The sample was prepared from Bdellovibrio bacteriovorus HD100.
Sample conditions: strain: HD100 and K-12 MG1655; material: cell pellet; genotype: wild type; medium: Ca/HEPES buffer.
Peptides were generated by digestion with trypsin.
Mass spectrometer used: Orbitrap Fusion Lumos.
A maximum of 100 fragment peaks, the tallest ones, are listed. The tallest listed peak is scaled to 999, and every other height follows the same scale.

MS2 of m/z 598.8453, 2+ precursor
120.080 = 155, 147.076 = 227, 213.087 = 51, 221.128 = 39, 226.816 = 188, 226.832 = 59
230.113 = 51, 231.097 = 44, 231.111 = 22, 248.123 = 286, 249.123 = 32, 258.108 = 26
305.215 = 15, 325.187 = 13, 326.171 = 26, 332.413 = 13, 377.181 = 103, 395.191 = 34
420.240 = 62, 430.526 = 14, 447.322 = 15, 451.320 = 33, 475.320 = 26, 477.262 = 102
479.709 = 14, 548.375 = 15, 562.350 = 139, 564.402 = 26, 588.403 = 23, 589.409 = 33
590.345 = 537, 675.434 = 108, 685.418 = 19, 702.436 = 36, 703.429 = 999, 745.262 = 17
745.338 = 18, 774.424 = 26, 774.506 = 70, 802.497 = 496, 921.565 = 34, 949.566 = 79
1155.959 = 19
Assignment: (+304.21)-DGLLVFTQ (almost certain, 99%)
Modifications: a TMTpro tag on the N-terminus; Precursor mass error: -1.1 ppm; Protein: Putative serine/threonine protein kinase (Bd2869, Q6MJB2); Location: 416-423; Species: Bdellovibrio bacteriovorus; Observed mass: 1195.676 Da
Fragment annotation: b4 at 703.429, b3 at 590.345, b5 at 802.497, y2 at 248.123, y1 at 147.076, Imm-F at 120.080, a3 at 562.350, a4 at 675.434, y3-18 at 377.181, b2 at 477.262, b6 at 949.566, a5 at 774.506, b1 at 420.240, y2-18 at 230.113, y2-17 at 231.097, int. FT-28 at 221.128, a6 at 921.565, y3 at 395.191, int. FT at 249.123, int. FT-18 at 231.111, b4-18 at 685.418, tag ion at 305.215